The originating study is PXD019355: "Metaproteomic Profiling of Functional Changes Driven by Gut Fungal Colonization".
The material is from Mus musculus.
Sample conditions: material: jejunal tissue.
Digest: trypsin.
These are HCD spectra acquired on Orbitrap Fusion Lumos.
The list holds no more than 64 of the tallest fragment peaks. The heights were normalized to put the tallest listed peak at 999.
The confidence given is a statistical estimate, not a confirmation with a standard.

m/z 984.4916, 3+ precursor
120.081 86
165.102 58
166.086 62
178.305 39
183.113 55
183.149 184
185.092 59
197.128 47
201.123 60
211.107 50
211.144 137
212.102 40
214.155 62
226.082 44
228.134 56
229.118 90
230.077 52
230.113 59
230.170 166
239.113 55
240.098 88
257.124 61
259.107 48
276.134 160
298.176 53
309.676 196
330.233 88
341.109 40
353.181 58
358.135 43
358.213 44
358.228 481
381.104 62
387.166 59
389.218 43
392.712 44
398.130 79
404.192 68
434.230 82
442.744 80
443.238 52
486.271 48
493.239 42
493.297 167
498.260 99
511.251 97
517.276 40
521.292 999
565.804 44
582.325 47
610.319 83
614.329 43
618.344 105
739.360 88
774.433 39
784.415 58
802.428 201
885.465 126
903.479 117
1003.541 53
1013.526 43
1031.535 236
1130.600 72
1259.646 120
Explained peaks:
521.292,b2
358.228,b1
1031.535,b7
802.428,b5
183.149,internal PI-CO
493.297,a2
230.170,cleaved tag
276.134,internal FQ
211.144,internal PI
885.465,b6-H2O
1259.646,b9
903.479,b6
618.344,b3
511.251,internal PPSTQ
229.118,internal VE
330.233,a1
120.081,imm. F
610.319,internal PPSTQV
1130.600,b8
404.192,internal FQQ
166.086,y1
257.124,internal QQ
201.123,internal VE-CO
185.092,internal PS
230.113,internal TQ
784.415,b5-H2O
228.134,internal QV
298.176,internal SPI
1003.541,a7
230.077,internal ND
211.107,internal VE-H2O
486.271,internal PIFQ
358.213,internal PIF
358.135,internal QND
389.218,y3-H2O
1013.526,b7-H2O
614.329,internal PIFQQ
212.102,internal TQ-H2O
517.276,y4-H2O
774.433,a5
Candidate peptides: {"[+229.1629]-QYPPSTQVEVQNDGAESPIFQQLF": 0.90}
Modifications: a TMT 6/10/11-plex tag on the N-terminus
Chemical formula: C130[13C]4H200N31[15N]O43
Calculated monoisotopic mass: 2950.4552 Da
Error: -0.7 ppm
Matched intensity: 75%
Order not shown by the fragments: P4-S5, V10-L23